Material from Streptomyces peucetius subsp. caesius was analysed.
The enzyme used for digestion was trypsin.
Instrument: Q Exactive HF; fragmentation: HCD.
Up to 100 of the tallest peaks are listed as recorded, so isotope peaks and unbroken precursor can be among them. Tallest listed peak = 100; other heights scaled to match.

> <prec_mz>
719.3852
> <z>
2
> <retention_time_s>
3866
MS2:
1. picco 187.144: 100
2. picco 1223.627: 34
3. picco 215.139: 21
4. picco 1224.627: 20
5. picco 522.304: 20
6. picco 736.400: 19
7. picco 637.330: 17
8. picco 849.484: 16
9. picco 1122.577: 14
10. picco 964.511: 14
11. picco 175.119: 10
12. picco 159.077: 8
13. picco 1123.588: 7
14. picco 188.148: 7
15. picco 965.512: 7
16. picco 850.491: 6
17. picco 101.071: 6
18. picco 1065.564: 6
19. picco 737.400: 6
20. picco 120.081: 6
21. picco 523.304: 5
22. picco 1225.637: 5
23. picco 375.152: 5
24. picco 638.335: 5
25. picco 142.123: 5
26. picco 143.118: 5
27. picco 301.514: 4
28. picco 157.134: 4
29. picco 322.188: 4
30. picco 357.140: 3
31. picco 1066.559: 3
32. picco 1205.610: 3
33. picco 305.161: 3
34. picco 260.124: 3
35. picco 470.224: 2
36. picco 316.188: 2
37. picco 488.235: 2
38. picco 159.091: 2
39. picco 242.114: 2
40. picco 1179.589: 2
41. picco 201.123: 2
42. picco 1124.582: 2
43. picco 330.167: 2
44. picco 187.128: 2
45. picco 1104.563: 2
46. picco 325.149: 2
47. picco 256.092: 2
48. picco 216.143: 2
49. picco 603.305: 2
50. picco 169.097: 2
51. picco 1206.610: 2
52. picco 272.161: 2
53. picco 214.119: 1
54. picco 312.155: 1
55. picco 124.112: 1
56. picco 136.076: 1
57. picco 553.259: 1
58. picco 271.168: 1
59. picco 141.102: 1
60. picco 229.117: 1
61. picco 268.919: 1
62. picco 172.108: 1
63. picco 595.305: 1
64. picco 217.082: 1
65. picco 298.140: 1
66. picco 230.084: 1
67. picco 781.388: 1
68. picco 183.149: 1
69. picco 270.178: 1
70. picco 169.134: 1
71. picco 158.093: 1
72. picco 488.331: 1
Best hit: TITGTDLVDSIFR
How sure: confident
Modified residues: none; Molecular formula: C63H104N16O22; Monoisotopic mass: 1436.7511 Da; Backbone bonds with an ion: 10 of 12; Stretches of unproven order: T1-I2, S10-I11
Matched peaks: y1 at 175.119 | y2 at 322.188 | y4 at 522.304 | y5 at 637.330 | y6 at 736.400 | y7 at 849.484 | y8 at 964.511 | y9 at 1065.564 | y10 at 1122.577 | y11 at 1223.627 | b2 at 215.139 | b3 at 316.188 | y1-NH3 at 158.093 | y2-NH3 at 305.161 | y10-H2O at 1104.563 | y11-H2O at 1205.610 | a2 at 187.144 | int TG at 159.077 | int SI at 201.123 | int TD at 217.082 | int DL at 229.117 | int TGT-H2O at 242.114 | int TGT at 260.124 | int ITG at 272.161 | int TDL-H2O at 312.155 | int TDL at 330.167 | int TGTD at 375.152 | Imm-F at 120.081 | a2 isotope at 188.148 | b2 isotope at 216.143 | y4 isotope at 523.304 | y5 isotope at 638.335 | y6 isotope at 737.400 | y7 isotope at 850.491 | y8 isotope at 965.512 | y9 isotope at 1066.559 | y10 isotope at 1123.588 | y10 2nd isotope at 1124.582 | y11-H2O isotope at 1206.610 | y11 isotope at 1224.627 | y11 2nd isotope at 1225.637